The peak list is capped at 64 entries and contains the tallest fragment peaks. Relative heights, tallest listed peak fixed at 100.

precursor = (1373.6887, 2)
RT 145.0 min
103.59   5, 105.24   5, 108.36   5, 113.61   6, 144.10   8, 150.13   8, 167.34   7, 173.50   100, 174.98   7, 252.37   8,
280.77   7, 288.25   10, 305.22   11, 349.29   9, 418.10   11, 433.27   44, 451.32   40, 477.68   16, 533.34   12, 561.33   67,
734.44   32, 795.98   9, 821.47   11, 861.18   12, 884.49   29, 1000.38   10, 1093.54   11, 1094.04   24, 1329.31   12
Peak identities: {"y1": 451.32, "y4": 734.44, "y5": 821.47, "y18 2+": 1093.54, "b1": 433.27, "b2": 561.33, "b5": 884.49, "a2": 533.34, "intact tag": 305.22, "y18 2+ iso1": 1094.04}
Candidate peptides:
#1 (+304.21)-QQPPEPEWIGDGEGTSPADK(+304.21) | good
Calculated monoisotopic mass: 2745.3743 Da
Intensity explained: 52%
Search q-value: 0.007
Protein match: ATP-binding cassette sub-family F member 1 (Abcf1, Q6P542)
Location: 7-26
Measured neutral mass: 2745.363 Da

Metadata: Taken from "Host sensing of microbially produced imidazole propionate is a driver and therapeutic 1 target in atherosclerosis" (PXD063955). The sample comes from Mus musculus. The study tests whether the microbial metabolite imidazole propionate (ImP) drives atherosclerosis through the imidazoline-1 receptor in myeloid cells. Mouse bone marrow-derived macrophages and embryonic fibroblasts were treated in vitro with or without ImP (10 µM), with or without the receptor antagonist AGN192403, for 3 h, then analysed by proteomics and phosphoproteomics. The proteins had been digested by trypsin. Instrument = Orbitrap Fusion; fragmentation = HCD.